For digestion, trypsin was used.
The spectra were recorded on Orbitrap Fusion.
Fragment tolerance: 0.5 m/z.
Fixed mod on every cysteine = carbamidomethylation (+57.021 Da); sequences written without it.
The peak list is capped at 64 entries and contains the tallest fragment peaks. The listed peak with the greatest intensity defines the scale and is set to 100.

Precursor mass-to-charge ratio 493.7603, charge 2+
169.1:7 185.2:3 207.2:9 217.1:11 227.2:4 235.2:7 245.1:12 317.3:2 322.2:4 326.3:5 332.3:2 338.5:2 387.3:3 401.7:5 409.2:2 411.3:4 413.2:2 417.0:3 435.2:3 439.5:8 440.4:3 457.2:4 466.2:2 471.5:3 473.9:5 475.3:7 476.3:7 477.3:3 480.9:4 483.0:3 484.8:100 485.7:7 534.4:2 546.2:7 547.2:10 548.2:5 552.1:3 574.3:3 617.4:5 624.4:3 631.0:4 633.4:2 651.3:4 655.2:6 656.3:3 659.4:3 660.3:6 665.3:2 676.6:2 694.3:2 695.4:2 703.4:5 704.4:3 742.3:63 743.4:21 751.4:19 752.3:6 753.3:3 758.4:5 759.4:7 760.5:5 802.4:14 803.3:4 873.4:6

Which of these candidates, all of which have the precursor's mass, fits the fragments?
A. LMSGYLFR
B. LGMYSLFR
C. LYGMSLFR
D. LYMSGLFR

Candidate A.

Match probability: 95%
Peaks accounted for:
mz,ion
217.1,a2
227.2,b2-H2O
245.1,b2
322.2,y2
435.2,y3
484.8,prec-H2O(2+)
552.1,b5
655.2,y5
656.3,y5+i
665.3,b6
742.3,y6
743.4,y6+i
873.4,y7